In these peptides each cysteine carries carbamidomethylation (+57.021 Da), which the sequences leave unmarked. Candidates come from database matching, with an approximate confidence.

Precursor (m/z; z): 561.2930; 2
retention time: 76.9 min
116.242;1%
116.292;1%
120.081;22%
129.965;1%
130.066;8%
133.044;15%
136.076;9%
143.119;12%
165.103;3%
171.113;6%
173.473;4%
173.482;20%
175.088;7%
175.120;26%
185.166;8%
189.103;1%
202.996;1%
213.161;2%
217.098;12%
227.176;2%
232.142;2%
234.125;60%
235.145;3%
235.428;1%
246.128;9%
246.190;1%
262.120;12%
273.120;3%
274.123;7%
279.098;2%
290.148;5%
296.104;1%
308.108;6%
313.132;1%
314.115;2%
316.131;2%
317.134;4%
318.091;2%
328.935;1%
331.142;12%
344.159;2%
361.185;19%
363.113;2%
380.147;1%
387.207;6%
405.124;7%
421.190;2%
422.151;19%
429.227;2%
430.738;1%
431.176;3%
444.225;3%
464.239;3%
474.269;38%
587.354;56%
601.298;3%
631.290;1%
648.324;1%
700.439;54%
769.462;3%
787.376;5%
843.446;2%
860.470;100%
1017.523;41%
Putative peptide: NFCLLLADR, very strong
Calculated monoisotopic mass: 1120.5699 Da
Error: +1.4 ppm
Share of listed intensity explained: 70%
Backbone bonds with an ion: 7 of 8
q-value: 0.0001
Residues the ladder does not order: N1-F2
Annotated peaks:
116.242;1% [?]
116.292;1% [?]
120.081;22% [immonium F]
129.965;1% [?]
130.066;8% [?]
133.044;15% [immonium C(cam)]
136.076;9% [?]
143.119;12% [?]
165.103;3% [?]
171.113;6% [?]
173.473;4% [?]
173.482;20% [?]
175.088;7% [?]
175.120;26% [y1]
185.166;8% [?]
189.103;1% [?]
202.996;1% [?]
213.161;2% [?]
217.098;12% [?]
227.176;2% [int. LL]
232.142;2% [?]
234.125;60% [a2]
235.145;3% [?]
235.428;1% [?]
246.128;9% [int. CL-CO]
246.190;1% [?]
262.120;12% [b2]
273.120;3% [y2-NH3]
274.123;7% [int. CL]
279.098;2% [?]
290.148;5% [y2]
296.104;1% [?]
308.108;6% [int. FC]
313.132;1% [?]
314.115;2% [?]
316.131;2% [?]
317.134;4% [?]
318.091;2% [?]
328.935;1% [?]
331.142;12% [?]
344.159;2% [y3-NH3]
361.185;19% [y3]
363.113;2% [?]
380.147;1% [?]
387.207;6% [int. CLL]
405.124;7% [b3-NH3]
421.190;2% [int. FCL]
422.151;19% [b3]
429.227;2% [?]
430.738;1% [y7 2+]
431.176;3% [?]
444.225;3% [?]
464.239;3% [?]
474.269;38% [y4]
587.354;56% [y5]
601.298;3% [?]
631.290;1% [b5-NH3]
648.324;1% [b5]
700.439;54% [y6]
769.462;3% [?]
787.376;5% [?]
843.446;2% [y7-NH3]
860.470;100% [y7]
1017.523;41% [?]

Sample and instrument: Organism of origin: Nitratidesulfovibrio vulgaris str. Hildenborough. Cell pellets freeze-thaw lysed, deoxycholate, DTT/IAA, in-solution trypsin digestion, BSA spike, C18 ziptip desalting; nanoLC C18 120-min gradient, Orbitrap Fusion positive mode, CID MS2 in ion trap, label-free. Sample details: strain: Hildenborough DSM 644; material: whole cell pellet; treatment: no sulfamethoxazole; dose: 0 µM; medium: hydrogen, acetate, sulfate; time: day 31, late stationary phase; extract: tryptic digest of crude extract. Proteins were digested with trypsin. For these measurements the instrument was Orbitrap Fusion and fragmentation was done by HCD.